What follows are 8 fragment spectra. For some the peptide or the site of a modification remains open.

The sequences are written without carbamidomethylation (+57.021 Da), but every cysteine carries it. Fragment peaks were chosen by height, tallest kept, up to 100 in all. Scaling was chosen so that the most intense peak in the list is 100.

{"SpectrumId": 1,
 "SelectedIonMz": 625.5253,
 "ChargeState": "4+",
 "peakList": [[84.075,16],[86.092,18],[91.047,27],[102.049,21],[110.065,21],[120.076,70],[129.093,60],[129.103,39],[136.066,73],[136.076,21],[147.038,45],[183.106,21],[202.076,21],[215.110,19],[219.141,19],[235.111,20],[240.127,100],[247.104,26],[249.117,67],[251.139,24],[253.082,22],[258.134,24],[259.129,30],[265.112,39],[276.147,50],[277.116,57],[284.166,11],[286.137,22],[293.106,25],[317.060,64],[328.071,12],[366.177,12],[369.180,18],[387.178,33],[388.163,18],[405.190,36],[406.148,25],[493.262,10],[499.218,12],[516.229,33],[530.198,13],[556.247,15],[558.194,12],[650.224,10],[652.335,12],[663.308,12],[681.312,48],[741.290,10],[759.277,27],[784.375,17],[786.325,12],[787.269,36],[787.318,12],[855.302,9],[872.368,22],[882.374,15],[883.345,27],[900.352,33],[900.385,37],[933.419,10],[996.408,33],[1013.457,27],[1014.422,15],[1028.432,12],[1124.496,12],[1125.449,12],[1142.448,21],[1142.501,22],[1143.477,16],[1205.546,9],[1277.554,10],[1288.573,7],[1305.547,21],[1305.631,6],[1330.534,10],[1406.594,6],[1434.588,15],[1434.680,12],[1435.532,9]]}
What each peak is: y5 = 681.312, b6 = 787.269, b7 +L = 900.352, b10 +LEY = 1305.547, b11 +E = 1434.588, y2-NH3 = 259.129, y4-H2O = 516.229, y5-H2O = 663.308, b8-NH3 = 996.408, b9-NH3 = 1125.449, a6 = 759.277, a10 = 1277.554, a11 = 1406.594, Y immonium = 136.076
Candidates: {"NDDW[Trp->Kynurenin]DHLLEYEVDAVFEEKE": 0.35}

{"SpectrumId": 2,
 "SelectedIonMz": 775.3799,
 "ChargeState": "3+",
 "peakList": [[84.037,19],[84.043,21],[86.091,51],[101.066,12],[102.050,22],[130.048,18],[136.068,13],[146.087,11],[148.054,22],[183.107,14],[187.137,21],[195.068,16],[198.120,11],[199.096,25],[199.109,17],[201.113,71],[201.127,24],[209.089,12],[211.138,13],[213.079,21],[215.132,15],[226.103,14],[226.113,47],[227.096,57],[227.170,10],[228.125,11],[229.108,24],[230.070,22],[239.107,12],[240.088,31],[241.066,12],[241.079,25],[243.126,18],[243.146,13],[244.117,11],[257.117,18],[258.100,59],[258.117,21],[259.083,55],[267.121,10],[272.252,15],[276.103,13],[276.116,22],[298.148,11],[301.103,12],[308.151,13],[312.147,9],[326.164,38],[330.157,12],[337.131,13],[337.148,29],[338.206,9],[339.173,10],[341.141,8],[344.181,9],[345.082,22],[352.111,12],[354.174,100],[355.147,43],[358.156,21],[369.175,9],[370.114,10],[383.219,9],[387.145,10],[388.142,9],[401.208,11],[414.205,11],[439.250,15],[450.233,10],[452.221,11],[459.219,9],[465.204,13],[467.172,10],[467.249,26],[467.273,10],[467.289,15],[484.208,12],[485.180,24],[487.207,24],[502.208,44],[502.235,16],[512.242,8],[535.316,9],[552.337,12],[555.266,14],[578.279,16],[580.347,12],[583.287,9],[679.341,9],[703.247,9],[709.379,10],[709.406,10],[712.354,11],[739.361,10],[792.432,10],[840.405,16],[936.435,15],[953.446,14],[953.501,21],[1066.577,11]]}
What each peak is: y2 +QE = 276.116, y4 +PE = 502.208, b3 +N[Deamidated]LE = 358.156, b8 = 953.446, y1-H2O = 130.048, y3-H2O = 387.145, y4-NH3 = 485.180, E-H2O immonium = 84.043
Candidates: {"N[Deamidated]LEEPQQLLETLADNLPEQE": 0.85}

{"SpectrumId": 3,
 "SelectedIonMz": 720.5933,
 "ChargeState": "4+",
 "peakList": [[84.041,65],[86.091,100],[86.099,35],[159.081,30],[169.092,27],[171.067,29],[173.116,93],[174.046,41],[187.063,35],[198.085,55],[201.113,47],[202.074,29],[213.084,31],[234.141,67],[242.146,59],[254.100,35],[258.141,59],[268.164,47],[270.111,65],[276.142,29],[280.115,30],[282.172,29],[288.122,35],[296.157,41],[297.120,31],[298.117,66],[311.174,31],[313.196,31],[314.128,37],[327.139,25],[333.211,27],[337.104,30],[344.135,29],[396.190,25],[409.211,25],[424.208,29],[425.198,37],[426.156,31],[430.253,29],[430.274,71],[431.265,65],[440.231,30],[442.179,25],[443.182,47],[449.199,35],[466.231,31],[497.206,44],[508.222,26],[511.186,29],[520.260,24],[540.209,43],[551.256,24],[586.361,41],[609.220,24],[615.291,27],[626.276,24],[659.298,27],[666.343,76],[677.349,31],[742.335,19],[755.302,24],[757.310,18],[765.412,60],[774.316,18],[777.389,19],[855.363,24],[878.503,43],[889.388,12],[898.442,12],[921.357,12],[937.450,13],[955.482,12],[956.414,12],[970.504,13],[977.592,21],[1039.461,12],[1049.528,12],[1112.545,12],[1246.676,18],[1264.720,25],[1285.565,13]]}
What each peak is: y2 +SK = 234.141, y3 +V = 333.211, y4 +P = 430.274, y6 +GV = 586.361, b4 = 443.182, b3-NH3 = 297.120, b4-NH3 = 426.156, b5-NH3 = 540.209, b7-H2O = 755.302, b8-NH3 = 855.363, b9-NH3 = 956.414, L/I immonium = 86.099
Candidates: {"QGQENSEVTVDDIAM[Oxidation]VVSSWTGVPVSK with an M+1 precursor": 0.35, "QGQEN[Deamidated]SEVTVDDIAM[Oxidation]VVSSWTGVPVSK": 0.10}

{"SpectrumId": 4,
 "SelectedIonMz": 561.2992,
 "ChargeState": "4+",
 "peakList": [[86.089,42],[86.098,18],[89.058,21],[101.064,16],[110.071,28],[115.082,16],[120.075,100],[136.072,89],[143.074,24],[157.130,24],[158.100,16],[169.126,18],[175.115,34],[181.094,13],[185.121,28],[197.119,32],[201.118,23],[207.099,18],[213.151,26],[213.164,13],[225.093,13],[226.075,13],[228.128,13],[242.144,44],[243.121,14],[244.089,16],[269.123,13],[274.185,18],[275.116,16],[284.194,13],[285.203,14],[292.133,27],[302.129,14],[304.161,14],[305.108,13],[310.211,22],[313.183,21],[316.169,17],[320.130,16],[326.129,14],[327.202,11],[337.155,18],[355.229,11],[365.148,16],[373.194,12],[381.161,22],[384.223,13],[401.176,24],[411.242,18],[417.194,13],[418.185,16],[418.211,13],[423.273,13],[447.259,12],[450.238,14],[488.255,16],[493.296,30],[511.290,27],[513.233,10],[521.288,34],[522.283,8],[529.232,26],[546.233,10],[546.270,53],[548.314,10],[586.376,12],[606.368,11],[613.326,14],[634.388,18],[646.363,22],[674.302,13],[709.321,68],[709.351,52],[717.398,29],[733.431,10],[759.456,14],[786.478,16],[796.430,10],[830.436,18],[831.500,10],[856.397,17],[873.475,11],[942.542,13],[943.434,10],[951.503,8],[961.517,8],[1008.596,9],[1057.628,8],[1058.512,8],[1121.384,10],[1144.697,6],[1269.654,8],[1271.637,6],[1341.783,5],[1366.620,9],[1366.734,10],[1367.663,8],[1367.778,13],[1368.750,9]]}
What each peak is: y2 +ER = 304.161, y3 +N = 418.211, y4 +Q = 546.270, y5 +Y = 709.321, y6 +F = 856.397, y7 +S = 943.434, y11 = 1367.663, b4 = 355.229, y3-NH3 = 401.176, y4-NH3 = 529.232, b14-H2O = 1368.750, L/I immonium = 86.098, H immonium = 110.071
Candidates: {"AAVLALQAHPVLN[Deamidated]SFYQNER": 0.75, "AAVLALQAHPVLNSFYQNER with an M+1 precursor": 0.15}

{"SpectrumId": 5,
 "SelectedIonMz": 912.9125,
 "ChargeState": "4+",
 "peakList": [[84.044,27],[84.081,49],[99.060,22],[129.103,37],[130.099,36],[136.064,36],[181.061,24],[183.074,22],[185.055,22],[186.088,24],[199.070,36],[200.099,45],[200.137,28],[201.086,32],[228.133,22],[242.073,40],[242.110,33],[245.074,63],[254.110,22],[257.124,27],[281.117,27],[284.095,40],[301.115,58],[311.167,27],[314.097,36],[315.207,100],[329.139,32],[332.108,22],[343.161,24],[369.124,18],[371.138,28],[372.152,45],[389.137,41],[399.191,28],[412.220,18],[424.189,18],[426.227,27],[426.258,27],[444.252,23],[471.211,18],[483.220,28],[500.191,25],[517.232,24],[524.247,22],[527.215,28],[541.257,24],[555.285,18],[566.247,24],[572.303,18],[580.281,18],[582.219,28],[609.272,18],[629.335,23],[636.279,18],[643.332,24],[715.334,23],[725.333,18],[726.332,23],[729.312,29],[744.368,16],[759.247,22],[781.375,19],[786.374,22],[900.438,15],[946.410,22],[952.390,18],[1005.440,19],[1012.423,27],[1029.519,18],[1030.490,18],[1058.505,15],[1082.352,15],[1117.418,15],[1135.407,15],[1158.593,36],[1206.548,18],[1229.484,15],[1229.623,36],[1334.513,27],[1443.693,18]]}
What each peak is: y3 +PAK = 315.207, y4 +E = 444.252, y5 +Q = 572.303, y6 +A = 643.332, y11 = 1229.623, y13 +DV = 1443.693, y14^2+ +Q = 786.374, y30^3+ = 1058.505, b4 = 389.137, b13 = 1334.513, y1-H2O = 129.103, y4-H2O = 426.227, y5-NH3 = 555.285, b3-H2O = 242.073, b8-H2O = 759.247, b11-H2O = 1117.418, int(AGQ) = 257.124, int(GQD) = 301.115, int(SDE-H2O) = 314.097, int(SDE) = 332.108, int(QDV) = 343.161, int(AGQD) = 372.152, E-H2O immonium = 84.044, K-NH3 immonium = 84.081
Candidates: {"GSDESDDAKTEAQVQSTAEAGQDVAKEEQ[Deamidated]AQEPAK": 0.45, "GSDESDDAKTEAQVQSTAEAGQDVAKEEQAQEPAK with an M+1 precursor": 0.15, "GSDESDDAKTEAQVQSTAEAGQ[Deamidated]DVAKEEQAQEPAK": 0.05}

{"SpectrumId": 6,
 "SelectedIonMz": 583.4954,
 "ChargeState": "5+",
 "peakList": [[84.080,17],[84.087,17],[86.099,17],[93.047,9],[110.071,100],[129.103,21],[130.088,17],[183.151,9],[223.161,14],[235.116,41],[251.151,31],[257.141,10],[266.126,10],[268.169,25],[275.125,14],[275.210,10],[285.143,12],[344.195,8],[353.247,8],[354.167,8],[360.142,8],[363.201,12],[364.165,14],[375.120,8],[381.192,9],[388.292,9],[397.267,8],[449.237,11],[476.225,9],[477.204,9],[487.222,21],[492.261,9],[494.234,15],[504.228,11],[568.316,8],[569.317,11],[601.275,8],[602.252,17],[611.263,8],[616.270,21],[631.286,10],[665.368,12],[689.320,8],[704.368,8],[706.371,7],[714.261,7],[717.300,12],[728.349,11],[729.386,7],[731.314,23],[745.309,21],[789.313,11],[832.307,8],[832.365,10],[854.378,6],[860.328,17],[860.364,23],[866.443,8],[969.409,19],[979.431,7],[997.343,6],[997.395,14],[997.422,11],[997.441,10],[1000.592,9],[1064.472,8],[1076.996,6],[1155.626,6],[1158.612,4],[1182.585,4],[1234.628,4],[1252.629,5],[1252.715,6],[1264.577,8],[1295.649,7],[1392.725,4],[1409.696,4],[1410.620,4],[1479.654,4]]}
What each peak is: y2 +KK = 275.210, y3 +I = 388.292, y9 = 1155.626, y10 +P = 1252.715, b4 = 487.222, b5 +D = 602.252, b7 +EE = 860.328, b8 +H = 997.395, b11 +PLG = 1264.577, b12^2+ +I = 689.320, b18^2+ = 1076.996, y1-H2O = 129.103, y1-NH3 = 130.088, y9-H2O^2+ = 569.317, b4-H2O^2+ = 235.116, b6-NH3 = 714.261, int(HQEV) = 494.234, int(PHQEVH) = 728.349, K-NH3 immonium = 84.080, L/I immonium = 86.099, H immonium = 110.071
Candidates: {"NN[Deamidated]RTDEEHPLGIFHPHQEVHHIKK": 0.45, "N[Deamidated]NRTDEEHPLGIFHPHQEVHHIKK": 0.40}

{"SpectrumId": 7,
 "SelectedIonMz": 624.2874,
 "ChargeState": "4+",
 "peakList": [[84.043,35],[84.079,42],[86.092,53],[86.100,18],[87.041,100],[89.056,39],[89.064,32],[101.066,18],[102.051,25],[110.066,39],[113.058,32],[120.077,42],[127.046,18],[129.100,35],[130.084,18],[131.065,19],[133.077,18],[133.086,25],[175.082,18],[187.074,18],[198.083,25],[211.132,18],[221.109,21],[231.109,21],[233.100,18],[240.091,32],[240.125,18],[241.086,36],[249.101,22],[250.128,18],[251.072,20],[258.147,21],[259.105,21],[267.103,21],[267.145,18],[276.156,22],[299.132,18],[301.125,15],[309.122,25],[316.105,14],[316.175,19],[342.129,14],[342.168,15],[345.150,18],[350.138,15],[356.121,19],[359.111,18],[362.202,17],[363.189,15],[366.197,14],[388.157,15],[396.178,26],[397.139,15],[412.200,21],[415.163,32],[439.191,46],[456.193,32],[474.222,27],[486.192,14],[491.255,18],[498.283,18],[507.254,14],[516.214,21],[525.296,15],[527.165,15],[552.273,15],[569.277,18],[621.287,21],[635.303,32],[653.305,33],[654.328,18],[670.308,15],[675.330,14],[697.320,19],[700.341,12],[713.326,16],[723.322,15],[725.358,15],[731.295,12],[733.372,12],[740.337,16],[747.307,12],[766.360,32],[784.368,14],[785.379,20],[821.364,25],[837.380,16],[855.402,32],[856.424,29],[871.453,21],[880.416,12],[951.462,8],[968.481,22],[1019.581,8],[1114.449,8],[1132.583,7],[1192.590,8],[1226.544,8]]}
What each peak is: y2 +EK = 276.156, y3 +S = 363.189, y4 +Q = 491.255, b4 = 439.191, b5 +I = 552.273, b7 +TM = 784.368, b8 +A = 855.402, b9 +I = 968.481, y1-NH3 = 130.084, y2-H2O = 258.147, y4-NH3 = 474.222, b6-H2O = 635.303, b7-H2O = 766.360, b8-H2O = 837.380, E-H2O immonium = 84.043
Candidates: {"ATEHITMAIEQFSNGNEEQSEK with an M+1 precursor": 0.45, "ATEHITMAIEQFSN[Deamidated]GNEEQSEK": 0.35}

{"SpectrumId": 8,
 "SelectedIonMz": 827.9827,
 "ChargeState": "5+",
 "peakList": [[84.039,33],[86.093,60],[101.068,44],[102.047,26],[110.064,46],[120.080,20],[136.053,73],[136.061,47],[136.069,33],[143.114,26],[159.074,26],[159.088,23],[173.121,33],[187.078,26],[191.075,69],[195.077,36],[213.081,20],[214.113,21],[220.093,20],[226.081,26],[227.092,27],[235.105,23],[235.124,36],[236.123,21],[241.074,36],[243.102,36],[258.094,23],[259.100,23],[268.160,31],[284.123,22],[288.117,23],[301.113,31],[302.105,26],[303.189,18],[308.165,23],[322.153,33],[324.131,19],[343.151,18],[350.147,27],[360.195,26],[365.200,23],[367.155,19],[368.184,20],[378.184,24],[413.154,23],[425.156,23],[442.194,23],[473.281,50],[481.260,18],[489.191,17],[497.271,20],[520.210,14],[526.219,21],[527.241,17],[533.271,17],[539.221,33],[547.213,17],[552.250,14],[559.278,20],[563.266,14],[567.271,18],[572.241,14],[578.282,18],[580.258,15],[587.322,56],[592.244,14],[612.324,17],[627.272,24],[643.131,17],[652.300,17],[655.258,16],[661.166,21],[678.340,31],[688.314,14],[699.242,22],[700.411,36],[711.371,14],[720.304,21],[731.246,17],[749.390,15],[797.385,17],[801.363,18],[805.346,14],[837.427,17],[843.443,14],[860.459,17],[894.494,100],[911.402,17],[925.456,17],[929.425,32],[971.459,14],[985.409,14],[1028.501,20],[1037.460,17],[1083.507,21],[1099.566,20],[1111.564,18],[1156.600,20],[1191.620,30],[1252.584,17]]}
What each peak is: y4 = 360.195, y5 +I = 473.281, y6 +N = 587.322, y7 +L = 700.411, y9 +GH = 894.494, y10^2+ +V = 497.271, b2 +YW = 350.147, b4 +NQ = 592.244, y12-H2O = 1191.620, a2 = 322.153, W immonium = 159.088
Candidates: {"YWNQYPHQT[Phospho]LTASGEAVGLPEGQM[Oxidation]GNSEVGHLNIGAGR with an M+1 precursor": 0.30, "YWNQYPHQTLT[Phospho]ASGEAVGLPEGQM[Oxidation]GNSEVGHLNIGAGR with an M+1 precursor": 0.10, "YWNQYPHQTLTAS[Phospho]GEAVGLPEGQM[Oxidation]GNSEVGHLNIGAGR with an M+1 precursor": 0.05}

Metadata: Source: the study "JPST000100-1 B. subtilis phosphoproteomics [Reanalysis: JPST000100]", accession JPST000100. The sample was prepared from Bacillus subtilis. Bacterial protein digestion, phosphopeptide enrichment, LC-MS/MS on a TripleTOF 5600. Sample details: extract: phosphopeptide enrichment. Proteins were subjected to digestion with trypsin. The mass spectrometer was TripleTOF 5600.